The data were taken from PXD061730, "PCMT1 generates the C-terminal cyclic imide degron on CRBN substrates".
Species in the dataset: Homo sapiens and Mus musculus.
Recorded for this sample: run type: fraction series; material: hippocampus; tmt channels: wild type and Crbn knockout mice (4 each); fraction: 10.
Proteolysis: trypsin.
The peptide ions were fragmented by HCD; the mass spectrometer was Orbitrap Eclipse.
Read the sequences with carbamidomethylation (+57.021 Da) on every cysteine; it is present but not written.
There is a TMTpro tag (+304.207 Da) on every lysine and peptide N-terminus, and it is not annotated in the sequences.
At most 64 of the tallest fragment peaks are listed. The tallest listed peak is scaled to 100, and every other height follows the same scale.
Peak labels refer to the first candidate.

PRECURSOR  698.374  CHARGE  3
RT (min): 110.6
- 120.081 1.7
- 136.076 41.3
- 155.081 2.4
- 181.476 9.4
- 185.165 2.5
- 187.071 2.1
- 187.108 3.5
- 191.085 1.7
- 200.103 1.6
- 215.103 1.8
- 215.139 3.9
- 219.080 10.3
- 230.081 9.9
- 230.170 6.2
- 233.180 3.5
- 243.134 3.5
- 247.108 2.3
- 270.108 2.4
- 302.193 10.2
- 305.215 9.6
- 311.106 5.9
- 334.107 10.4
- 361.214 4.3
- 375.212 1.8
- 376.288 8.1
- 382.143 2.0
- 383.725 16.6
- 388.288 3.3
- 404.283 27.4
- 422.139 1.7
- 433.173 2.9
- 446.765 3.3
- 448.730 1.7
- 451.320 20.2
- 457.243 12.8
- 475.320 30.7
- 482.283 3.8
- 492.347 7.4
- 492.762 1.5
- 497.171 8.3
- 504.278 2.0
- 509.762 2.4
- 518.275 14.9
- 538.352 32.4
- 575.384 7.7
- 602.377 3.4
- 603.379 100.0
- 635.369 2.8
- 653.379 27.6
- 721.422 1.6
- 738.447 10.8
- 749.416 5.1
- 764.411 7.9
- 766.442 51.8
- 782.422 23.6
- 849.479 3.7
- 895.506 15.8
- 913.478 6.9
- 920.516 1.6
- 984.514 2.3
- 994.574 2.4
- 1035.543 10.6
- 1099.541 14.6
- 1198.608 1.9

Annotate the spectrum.
136.076 imm. Y, 187.071 AD internal, 187.108 DV-CO internal, 191.085 M(+15.99)A-CO internal, 200.103 AQ internal, 215.103 DV internal, 215.139 LE-CO internal, 219.080 M(+15.99)A internal, 243.134 LE internal, 305.215 cleaved tag, 311.106 YM(+15.99) internal, 334.107 M(+15.99)AD internal, 376.288 a_1, 382.143 YM(+15.99)A internal, 404.283 b_1, 433.173 M(+15.99)ADV internal, 451.320 y_1, 475.320 b_2, 497.171 YM(+15.99)AD internal, 538.352 y_2, 575.384 a_3, 603.379 b_3, 635.369 y_3-H2O, 653.379 y_3, 738.447 a_4, 749.416 b_4-NH3, 764.411 y_4-H2O, 766.442 b_4, 782.422 y_4, 849.479 b_5-CH4SO, 895.506 y_5, 913.478 b_5, 920.516 b_6-CH4SO, 984.514 b_6, 994.574 y_6, 1035.543 b_7-CH4SO, 1099.541 b_7, 1198.608 b_8

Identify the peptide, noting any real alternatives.
* VAQYM(+15.99)ADVLEDSK (confidence 99%)

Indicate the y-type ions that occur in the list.
y1, y2, y3, y4, y5 and y6.

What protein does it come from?
V-type proton ATPase subunit C 1 (ATP6V1C1, P21283, Homo sapiens), residues 72 to 84 (shared; other genes: 1).